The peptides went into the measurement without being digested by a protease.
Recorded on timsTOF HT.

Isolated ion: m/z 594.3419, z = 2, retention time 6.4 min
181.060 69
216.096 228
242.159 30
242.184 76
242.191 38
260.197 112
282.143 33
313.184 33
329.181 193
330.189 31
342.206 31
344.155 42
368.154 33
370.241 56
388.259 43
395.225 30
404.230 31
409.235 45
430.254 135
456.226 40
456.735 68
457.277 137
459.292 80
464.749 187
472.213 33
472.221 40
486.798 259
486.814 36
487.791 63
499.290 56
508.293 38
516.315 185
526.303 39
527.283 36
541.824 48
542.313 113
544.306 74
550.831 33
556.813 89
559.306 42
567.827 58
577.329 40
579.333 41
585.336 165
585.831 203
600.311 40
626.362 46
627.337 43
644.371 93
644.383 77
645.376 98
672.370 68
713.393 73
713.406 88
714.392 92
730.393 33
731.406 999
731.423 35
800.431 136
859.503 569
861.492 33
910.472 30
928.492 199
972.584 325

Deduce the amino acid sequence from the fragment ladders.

The neutral mass calculated from the precursor m/z 594.3419 and charge 2+ is 1186.669 Da.

The y ladder begins at 19.018 (water plus a proton) and is read from the C-terminus:
y2 260.197: +241.179 = a mass that would fit K + L/I
y3 388.259: +128.062 = Q
y4 459.292: +71.033 = A
y5 516.315: +57.023 = G
y6 644.371: +128.056 = Q
y7 731.406: +87.035 = S
y8 859.503: +128.097 = K
y9 972.584: +113.081 = L/I
Delta (MH+ - last y): 215.09 = a mass that would fit N + T, or Q + S

b series (read from the N-terminus; start 1.007, a proton):
b2 216.096: +215.089 = a mass that would fit N + T, or Q + S
b3 329.181: +113.085 = L/I
b4 457.277: +128.096 = K
b5 544.306: +87.029 = S
b6 672.370: +128.064 = Q
b 800.431: +128.061 = a mass that would fit Q, or A + G
b 928.492: +128.061 = Q
From: last b ion; to: whole peptide (MH+ - H2O); difference: 241.17 = a mass that would fit K + L/I

What the steps support is [215.089]LKSQGAQ[241.179]; they leave the rest open. Read L as L or I.

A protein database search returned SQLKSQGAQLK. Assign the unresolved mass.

Gap 215.089 -> SQ (215.091)
Gap 241.179 -> LK (241.179)
Total: 1186.667 Da calculated, 1186.669 Da from the precursor.

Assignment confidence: very high, 99%
Explained peaks: b2 at 216.096 | y2 at 260.197 | b3 at 329.181 | int. SQGA at 344.155 | y3 at 388.259 | y8 2+ at 430.254 | b9-NH3 2+ at 456.226 | b4 at 457.277 | y4 at 459.292 | b9 2+ at 464.749 | y9 2+ at 486.798 | y5-NH3 at 499.290 | y5 at 516.315 | b5-H2O at 526.303 | b5-NH3 at 527.283 | y10-H2O 2+ at 541.824 | y10-NH3 2+ at 542.313 | b5 at 544.306 | y10 2+ at 550.831 | p-H2O 2+ at 585.336 | p-NH3 2+ at 585.831 | y6-NH3 at 627.337 | y6 at 644.371 | b6 at 672.370 | y7-H2O at 713.393 | y7-NH3 at 714.392 | y7 at 731.406 | b8 at 800.431 | y8 at 859.503 | b9-H2O at 910.472 | b9 at 928.492 | y9 at 972.584